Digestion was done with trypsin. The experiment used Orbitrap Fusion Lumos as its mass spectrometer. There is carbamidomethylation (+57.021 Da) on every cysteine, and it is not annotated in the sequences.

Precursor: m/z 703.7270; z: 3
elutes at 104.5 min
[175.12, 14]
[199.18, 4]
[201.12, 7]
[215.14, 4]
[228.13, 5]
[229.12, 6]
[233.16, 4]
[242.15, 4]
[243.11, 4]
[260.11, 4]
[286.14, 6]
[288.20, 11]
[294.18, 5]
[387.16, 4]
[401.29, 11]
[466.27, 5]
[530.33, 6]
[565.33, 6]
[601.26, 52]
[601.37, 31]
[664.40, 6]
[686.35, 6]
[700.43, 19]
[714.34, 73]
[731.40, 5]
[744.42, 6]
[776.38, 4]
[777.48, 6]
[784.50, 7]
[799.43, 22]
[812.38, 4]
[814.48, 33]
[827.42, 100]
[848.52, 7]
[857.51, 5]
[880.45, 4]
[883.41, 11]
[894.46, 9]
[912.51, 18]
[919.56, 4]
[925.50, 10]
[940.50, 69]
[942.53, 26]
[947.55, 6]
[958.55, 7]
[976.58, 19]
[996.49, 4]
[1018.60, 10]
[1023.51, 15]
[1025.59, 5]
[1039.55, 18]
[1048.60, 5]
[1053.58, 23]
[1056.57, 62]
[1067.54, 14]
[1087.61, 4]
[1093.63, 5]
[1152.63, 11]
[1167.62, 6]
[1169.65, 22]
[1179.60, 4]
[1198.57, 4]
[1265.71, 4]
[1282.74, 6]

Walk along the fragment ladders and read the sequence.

The uncharged mass of the precursor at m/z 703.7270 (3+) is 2108.159 Da.

For the y series, read from the C-terminus and start from water plus a proton (19.018):
y1 175.12: +156.10 = R
y2 288.20: +113.08 = L/I
y3 401.29: +113.09 = L/I
y4 530.33: +129.04 = E
y5 601.37: +71.04 = A
y6 700.43: +99.06 = V
y7 814.48: +114.05 = N
y8 942.53: +128.05 = Q
y9 1056.57: +114.04 = N
y10 1169.65: +113.08 = L/I
y11 1282.74: +113.09 = L/I
From the final y ion to the full peptide (MH+): 826.43 = an unread stretch

Reading the b ions from the N-terminus, with a proton (1.007) as the start:
b(n) 387.16: +386.15 = an unread stretch
b(n) 601.26: +214.10 = possibly D + V
b(n) 714.34: +113.08 = L/I
b(n) 827.42: +113.08 = L/I
b(n) 940.50: +113.08 = L/I
b(n) 1167.62: +227.12 = possibly A + R, or L/I + N, or Q + V

Reading, N- to C-terminus: (386.15 Da)(214.10 Da)LLLLNQNVAELLR (unresolved stretches are given as masses). Any L could be I.

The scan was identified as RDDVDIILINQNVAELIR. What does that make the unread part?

- RDD: calculated 386.155, observed 386.15
- VD: calculated 214.095, observed 214.10
Peptide mass: 2108.159 Da (calculated).

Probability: 99%
Ions assigned: b7+ = 827.42, b6+ = 714.34, b8+ = 940.50, y9+ = 1056.57, b5+ = 601.26, y7+ = 814.48, y5+ = 601.37, y8+ = 942.53, a7+ = 799.43, y10+ = 1169.65, y6+ = 700.43, a8+ = 912.51, y9-NH3+ = 1039.55, y1+ = 175.12, y10-NH3+ = 1152.63, y2+ = 288.20, y3+ = 401.29, y8-NH3+ = 925.50, int(DI-CO) = 201.12, y11+ = 1282.74, int(DI) = 229.12, a6+ = 686.35, b10+ = 1167.62, y4+ = 530.33, int(IN) = 228.13, int(NQ) = 243.11, b3+ = 387.16, y11-NH3+ = 1265.71